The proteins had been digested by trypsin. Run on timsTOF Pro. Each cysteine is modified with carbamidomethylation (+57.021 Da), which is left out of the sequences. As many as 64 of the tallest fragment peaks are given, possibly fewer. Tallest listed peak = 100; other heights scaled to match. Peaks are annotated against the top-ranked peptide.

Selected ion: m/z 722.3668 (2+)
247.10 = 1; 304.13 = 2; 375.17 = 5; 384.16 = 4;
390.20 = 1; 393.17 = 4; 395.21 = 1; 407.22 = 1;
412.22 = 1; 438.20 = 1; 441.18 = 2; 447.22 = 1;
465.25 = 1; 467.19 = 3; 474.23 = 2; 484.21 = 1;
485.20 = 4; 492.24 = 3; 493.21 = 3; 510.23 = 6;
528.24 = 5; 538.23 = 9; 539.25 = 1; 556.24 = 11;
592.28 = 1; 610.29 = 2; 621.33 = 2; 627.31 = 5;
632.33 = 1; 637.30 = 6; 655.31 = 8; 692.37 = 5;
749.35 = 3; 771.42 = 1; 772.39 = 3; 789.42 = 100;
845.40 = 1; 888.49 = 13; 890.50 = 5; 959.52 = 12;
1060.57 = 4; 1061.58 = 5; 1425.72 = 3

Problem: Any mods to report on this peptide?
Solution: No.

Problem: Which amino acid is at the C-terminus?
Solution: Arginine (R)

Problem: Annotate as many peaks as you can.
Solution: {"b3": 384.16, "int. GYTA": 393.17, "y7²⁺": 395.21, "int. SYPV": 447.22, "b4-H2O": 467.19, "b4": 485.20, "a5": 528.24, "b5-H2O": 538.23, "b5": 556.24, "y5": 621.33, "a6": 627.31, "y12-NH3²⁺": 632.33, "b6-H2O": 637.30, "b6": 655.31, "y6": 692.37, "y7-H2O": 771.42, "y7-NH3": 772.39, "y7": 789.42, "y8": 888.49, "y9": 959.52, "y10": 1060.57, "y10 iso1": 1061.58}

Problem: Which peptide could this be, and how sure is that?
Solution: {"YGYTAVPASYPVR": "near certain"}

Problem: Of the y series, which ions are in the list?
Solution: y5, y6, y7, y8, y9 and y10.

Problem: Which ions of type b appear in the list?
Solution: b3, b4, b5 and b6.

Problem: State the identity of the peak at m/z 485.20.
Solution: m/z 485.20 corresponds to b4, i.e. the first 4 residues (YGYT), charge 1+.